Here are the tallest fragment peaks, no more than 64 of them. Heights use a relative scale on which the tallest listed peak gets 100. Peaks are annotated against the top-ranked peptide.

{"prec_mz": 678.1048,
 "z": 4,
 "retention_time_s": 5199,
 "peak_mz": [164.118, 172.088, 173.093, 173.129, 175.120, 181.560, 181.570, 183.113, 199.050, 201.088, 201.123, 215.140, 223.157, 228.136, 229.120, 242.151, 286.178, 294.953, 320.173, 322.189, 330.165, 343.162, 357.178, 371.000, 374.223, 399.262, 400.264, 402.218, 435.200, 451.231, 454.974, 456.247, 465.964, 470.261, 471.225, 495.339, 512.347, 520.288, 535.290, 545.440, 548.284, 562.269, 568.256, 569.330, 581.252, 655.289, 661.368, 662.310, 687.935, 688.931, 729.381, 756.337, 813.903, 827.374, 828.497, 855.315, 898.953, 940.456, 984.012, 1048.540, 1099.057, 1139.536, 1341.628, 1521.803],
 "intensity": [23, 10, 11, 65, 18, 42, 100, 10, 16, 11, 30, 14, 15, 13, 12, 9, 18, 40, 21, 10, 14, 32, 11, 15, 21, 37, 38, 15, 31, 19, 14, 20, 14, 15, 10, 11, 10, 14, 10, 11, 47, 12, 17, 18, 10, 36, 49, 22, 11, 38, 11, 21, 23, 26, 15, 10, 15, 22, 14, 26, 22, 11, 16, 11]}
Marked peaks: y1 = 175.120, y2 = 322.189, y4 = 568.256, y5 = 655.289, y6 = 756.337, y7 = 827.374, y8 = 940.456, y11 = 1341.628, y14^2 = 813.903, y15^2 = 898.953, y16^2 = 984.012, b2 = 201.123, b3 = 330.165, y11-H2O^2 = 662.310, b2-H2O = 183.113, a2 = 173.129, int ALT = 286.178
Best hit: TVEALTGAK[+42.0106]K[+42.0106]ATIHTYLATSDMFR (confidence 90%)
Calculated mass: 2708.3844 Da
Mass error: +2.1 ppm
Share of listed intensity explained: 28%
Bond coverage: 13 of 23
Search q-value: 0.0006
Protein: 2-isopropylmalate synthase (LEU4, P06208)
Protein positions: 141-164
Measured neutral mass: 2708.390 Da
Stretches of unproven order: T1-V2, A4-A8, A11-I13, H14-Y16, D21-M22

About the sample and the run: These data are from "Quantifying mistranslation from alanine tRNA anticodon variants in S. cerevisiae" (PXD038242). The biological source of the sample is Saccharomyces cerevisiae. Conditions of this sample: material: cells; medium: medium lacking leucine and uracil. Protease for the digest: trypsin. The instrument in this experiment was Orbitrap Eclipse; ions were fragmented by HCD.